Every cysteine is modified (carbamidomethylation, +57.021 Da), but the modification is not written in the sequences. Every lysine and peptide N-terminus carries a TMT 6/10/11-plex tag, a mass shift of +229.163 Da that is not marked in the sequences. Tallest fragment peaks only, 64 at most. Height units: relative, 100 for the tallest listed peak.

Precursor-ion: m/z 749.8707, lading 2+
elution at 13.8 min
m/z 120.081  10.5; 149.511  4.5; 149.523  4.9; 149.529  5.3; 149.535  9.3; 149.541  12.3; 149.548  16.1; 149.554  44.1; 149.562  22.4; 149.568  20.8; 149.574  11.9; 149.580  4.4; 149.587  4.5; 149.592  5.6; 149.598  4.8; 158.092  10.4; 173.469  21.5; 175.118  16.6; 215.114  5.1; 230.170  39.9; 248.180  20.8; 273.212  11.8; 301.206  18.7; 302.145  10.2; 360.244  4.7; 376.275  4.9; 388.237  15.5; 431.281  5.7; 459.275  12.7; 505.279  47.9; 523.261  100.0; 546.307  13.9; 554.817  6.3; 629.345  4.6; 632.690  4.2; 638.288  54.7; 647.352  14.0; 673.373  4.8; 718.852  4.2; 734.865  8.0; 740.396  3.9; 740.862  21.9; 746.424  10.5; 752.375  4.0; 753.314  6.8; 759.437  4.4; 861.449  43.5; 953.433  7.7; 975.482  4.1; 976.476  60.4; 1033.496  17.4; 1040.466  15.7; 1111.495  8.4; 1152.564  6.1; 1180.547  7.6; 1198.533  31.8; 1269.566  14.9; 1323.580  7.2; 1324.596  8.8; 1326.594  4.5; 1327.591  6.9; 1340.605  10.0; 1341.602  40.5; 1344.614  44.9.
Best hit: ASASTVDDGFSGR [99%]
Mods: only the fixed ones | Elemental formula: C59[13C]4H100N17[15N]O24 | Calculated monoisotopic mass: 1497.7262 Da | Precursor mass error: +0.4 ppm | Cleavages seen: 10 of 12 | Order not shown by the fragments: F10-G12
Peak assignments:
523.261	y5
976.476	b8
638.288	y6
861.449	b7
230.170	tag ion
1198.533	y12
740.862	precursor-18(2+)
301.206	b1
1033.496	b9
175.118	y1
1040.466	y10
388.237	b2
647.352	b5
546.307	b4
459.275	b3
273.212	a1
746.424	b6
120.081	immonium F
158.092	y1-17
302.145	y3-17
1111.495	y11
953.433	y9
753.314	y7
431.281	a3
215.114	y2-17
360.244	a2
629.345	b5-18

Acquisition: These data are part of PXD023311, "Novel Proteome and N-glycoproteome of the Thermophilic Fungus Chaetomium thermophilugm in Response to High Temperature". The material is from Thermochaetoides thermophila. Conditions of this sample: strain: CGMCC 3.17990; material: mycelium; medium: CCM medium; time: 3 days growth; temperature: 30, 50 and 55 °C mixed in one TMT set; fraction: 6. Cleaved with trypsin. The fragmentation method was HCD, and the measurements were made on Q Exactive Plus.